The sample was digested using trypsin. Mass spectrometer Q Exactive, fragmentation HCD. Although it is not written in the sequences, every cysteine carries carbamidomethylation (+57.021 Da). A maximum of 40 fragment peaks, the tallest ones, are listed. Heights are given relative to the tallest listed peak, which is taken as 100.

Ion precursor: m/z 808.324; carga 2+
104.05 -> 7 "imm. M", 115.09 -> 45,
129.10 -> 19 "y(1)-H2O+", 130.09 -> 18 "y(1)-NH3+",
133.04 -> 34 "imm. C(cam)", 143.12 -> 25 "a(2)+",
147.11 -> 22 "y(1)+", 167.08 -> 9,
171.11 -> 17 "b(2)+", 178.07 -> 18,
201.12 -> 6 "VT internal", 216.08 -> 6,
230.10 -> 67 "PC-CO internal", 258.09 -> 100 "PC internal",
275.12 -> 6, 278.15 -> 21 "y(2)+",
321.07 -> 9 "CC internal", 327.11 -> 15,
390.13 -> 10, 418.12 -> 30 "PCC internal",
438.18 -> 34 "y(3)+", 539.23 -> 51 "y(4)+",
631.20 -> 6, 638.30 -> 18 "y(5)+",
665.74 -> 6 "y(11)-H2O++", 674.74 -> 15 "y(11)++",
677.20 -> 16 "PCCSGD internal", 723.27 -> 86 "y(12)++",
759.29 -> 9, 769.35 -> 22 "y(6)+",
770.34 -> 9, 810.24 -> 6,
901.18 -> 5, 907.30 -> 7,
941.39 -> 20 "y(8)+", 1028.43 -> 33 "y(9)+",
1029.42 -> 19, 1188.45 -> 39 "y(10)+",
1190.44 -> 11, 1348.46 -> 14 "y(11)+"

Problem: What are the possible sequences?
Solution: VAPCCSGDMVTCMK
Estimated probability: 99%

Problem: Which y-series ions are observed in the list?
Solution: y1, y2, y3, y4, y5, y6, y8, y9, y10, y11 and y12.

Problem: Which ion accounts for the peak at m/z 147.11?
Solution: The annotation at m/z 147.11 is y(1)+, which stands for the last residue (K), charge 1+.